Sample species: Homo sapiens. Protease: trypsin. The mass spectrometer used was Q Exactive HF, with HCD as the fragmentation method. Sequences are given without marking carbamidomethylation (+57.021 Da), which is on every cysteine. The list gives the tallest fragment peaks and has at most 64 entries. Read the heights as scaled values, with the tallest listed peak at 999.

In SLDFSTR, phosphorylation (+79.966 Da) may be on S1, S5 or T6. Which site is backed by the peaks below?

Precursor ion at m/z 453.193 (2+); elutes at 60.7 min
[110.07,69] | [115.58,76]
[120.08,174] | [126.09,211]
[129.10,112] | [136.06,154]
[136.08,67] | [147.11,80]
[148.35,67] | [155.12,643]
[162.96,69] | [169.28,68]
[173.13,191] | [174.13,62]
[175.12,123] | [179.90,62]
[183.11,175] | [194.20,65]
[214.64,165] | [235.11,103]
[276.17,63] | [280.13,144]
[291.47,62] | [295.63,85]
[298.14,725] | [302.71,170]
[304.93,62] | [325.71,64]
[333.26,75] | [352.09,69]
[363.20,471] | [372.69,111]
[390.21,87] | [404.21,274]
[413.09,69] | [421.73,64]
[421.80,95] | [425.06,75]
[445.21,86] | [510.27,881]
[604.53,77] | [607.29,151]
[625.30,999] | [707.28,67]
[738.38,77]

The modification resides on S1; written in full, S[+79.9663]LDFSTR. S1, not S5, is consistent with y3 at 363.20, y4 at 510.27 and y5 at 625.30. On the basis of y3 at 363.20, y4 at 510.27 and y5 at 625.30, the site that fits is S1, not T6.

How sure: very strong, 99%
Interpreted peaks: 175.12 (y1 +R), 276.17 (y2 +T), 363.20 (y3 +S), 510.27 (y4 +F), 625.30 (y5 +D), 738.38 (y6 +L), 607.29 (y5-H2O), 183.11 (b2-H3PO4), 298.14 (b3-H3PO4), 445.21 (b4-H3PO4), 404.21 (precursor-H3PO4^2+), 235.11 (int FS), 120.08 (Imm-F)